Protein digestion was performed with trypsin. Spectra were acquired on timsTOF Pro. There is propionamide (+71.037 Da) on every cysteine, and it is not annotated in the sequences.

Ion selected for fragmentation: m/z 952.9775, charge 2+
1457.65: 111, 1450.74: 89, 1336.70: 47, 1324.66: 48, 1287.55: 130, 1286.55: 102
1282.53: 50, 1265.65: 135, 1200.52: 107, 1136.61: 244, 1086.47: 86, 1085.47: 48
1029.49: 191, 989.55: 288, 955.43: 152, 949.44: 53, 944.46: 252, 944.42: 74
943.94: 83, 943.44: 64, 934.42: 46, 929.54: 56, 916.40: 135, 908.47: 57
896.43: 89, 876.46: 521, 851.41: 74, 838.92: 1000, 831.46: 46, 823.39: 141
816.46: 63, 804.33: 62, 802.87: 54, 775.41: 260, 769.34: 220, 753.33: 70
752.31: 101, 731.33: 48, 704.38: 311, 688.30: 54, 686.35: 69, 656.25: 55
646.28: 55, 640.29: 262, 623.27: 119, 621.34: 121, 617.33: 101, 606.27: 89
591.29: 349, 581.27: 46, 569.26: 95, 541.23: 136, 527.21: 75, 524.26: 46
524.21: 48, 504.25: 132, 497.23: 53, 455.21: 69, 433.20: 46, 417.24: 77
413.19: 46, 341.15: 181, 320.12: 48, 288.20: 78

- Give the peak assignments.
  288.20 → y2
341.15 → internal PEN
417.24 → y3
455.21 → b4
541.23 → internal PENAE
569.26 → b5
591.29 → y4
623.27 → b6-NH3
640.29 → b6
688.30 → internal PENAEF
704.38 → y5
752.31 → b7-NH3
769.34 → b7
775.41 → y6
838.92 → y14²⁺
876.46 → y7
896.43 → y15²⁺
916.40 → b8
944.46 → precursor-NH3²⁺
989.55 → y8
1029.49 → b9
1136.61 → y9
1265.65 → y10
1336.70 → y11
1450.74 → y12

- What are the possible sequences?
  IDPENAEFLTALCELR 99%